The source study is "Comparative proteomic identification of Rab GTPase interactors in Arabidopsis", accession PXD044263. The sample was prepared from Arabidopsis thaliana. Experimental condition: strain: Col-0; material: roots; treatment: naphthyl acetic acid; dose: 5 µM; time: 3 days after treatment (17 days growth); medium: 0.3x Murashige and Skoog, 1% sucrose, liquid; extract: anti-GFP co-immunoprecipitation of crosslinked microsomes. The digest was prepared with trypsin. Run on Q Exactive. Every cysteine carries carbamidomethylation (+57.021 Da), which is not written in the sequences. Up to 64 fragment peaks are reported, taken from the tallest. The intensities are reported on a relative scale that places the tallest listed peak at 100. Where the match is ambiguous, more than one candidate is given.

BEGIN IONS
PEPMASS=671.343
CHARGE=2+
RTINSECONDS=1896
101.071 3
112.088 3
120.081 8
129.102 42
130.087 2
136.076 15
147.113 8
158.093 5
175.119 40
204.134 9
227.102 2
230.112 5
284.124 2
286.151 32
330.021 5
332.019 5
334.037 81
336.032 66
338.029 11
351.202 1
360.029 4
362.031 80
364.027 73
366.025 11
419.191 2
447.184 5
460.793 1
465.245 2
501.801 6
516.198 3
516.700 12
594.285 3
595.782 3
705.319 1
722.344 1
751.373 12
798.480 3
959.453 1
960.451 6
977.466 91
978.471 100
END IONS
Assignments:
147.113,y1
204.134,y2
351.202,y3
465.245,y4
594.285,y5
722.344,y6
129.102,y1-H2O
130.087,y1-NH3
705.319,y6-NH3
101.071,imm. Q
120.081,imm. F
136.076,imm. Y
Proposed peptides:
1. KTQYVQENFGK (confidence 90%)
Monoisotopic mass: 1340.6725 Da | Share of listed intensity explained: 12% | Backbone bonds with an ion: 6 of 10 | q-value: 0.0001 | Order not shown by the fragments: K1-V5